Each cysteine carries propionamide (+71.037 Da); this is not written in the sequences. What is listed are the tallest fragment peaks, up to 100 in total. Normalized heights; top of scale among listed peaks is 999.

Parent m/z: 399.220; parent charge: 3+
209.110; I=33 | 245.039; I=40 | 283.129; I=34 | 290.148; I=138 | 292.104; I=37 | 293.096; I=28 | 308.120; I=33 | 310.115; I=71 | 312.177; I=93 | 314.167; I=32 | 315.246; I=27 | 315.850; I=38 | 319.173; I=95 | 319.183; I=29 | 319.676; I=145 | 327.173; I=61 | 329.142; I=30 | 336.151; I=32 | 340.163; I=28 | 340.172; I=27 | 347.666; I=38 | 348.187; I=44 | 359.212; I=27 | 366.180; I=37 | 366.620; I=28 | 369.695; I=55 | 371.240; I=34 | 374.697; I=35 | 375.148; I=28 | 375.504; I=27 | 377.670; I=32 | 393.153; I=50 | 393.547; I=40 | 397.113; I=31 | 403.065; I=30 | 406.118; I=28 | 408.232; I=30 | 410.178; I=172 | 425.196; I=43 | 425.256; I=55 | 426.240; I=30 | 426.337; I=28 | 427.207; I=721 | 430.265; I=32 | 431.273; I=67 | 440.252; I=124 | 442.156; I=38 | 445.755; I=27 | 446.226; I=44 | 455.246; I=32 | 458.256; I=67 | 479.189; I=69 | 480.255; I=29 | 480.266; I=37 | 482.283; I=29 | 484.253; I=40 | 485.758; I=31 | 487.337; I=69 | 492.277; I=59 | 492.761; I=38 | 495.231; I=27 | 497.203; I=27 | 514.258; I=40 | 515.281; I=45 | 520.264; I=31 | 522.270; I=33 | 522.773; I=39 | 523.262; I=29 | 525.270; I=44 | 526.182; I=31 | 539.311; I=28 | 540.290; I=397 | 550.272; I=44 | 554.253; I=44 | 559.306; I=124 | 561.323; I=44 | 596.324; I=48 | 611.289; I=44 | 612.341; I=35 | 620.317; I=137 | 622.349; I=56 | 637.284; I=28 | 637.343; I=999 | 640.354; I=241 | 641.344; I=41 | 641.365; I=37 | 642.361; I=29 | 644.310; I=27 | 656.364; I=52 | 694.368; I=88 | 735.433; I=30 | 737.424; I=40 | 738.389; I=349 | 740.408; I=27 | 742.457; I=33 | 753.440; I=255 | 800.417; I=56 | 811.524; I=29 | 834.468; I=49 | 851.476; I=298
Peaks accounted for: y2+ 290.148; y3+ 427.207; y4+ 540.290; y5+ 637.343; y5++ 319.173; y6+ 738.389; y6++ 369.695; y7+ 851.476; y7++ 426.240; b4+ 458.256; b5+ 559.306; b6+ 656.364; y3-NH3+ 410.178; y4-H2O+ 522.270; y4-NH3+ 523.262; y5-NH3+ 620.317; b3-H2O+ 327.173; b4-H2O+ 440.252; b6-H2O++ 319.676; a4+ 430.265; p-NH3+++ 393.547; internal IHD 366.180
Shortlist:
1. TDKLTPIHDR - 99%
Modified residues: none | Formula: C51H86N16O17 | Theoretical neutral mass: 1194.6357 Da | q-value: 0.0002 | Source protein: Proteasome subunit beta type-6 (PSMB6, P28072) | Species: Homo sapiens | Cleavage: one end was not made by the enzyme

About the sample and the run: Biological source: Homo sapiens. The sample: material: cerebral cortex; clinical group: Alzheimer disease; extract: sarkosyl-insoluble fraction. Proteins were subjected to digestion with trypsin. Measurements were performed with timsTOF Pro as the instrument.